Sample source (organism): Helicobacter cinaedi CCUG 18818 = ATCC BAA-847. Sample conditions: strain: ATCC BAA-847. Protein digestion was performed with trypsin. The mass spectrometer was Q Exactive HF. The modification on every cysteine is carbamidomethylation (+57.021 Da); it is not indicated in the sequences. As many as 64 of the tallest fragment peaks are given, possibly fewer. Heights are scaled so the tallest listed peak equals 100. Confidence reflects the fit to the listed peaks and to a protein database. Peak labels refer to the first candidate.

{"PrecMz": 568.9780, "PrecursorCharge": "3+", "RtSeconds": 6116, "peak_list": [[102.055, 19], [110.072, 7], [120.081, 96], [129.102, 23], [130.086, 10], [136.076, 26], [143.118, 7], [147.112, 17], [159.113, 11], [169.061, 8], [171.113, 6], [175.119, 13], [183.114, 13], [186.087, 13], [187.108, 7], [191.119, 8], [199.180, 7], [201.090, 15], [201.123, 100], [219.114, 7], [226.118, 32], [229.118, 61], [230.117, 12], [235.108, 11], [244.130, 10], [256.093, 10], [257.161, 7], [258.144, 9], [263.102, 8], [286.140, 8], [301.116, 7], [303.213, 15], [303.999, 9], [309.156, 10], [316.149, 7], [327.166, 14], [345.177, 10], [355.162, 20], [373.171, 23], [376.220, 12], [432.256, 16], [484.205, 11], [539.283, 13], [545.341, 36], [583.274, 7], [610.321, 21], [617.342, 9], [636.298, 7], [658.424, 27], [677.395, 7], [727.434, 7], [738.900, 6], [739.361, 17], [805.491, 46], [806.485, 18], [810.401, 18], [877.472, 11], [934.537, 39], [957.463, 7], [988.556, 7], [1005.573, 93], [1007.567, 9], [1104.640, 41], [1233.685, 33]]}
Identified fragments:
102.055	immonium E
120.081	immonium F
129.102	y1-H2O
130.086	y1-NH3
143.118	internal VA-CO
147.112	y1
159.113	internal SV-CO
171.113	internal VA
187.108	internal SV
201.123	a2
226.118	internal GSV-H2O
229.118	b2
244.130	internal GSV
258.144	a3
286.140	b3
303.213	y2
316.149	internal SVE
345.177	a4
355.162	b4-H2O
373.171	b4
432.256	y3
545.341	y4
583.274	b6-H2O
617.342	y10²⁺
658.424	y5
738.900	y13²⁺
805.491	y6
934.537	y7
988.556	y8-NH3
1005.573	y8
1104.640	y9
1233.685	y10
Sequence: VEGSVEVAEFIIERK
Estimated confidence: secure
Other possibilities: -
Modified residues: none
Calculated monoisotopic mass: 1703.9094 Da
From protein: Polymer-forming cytoskeletal family protein (HCBAA847_1383, A0AAI8MN37)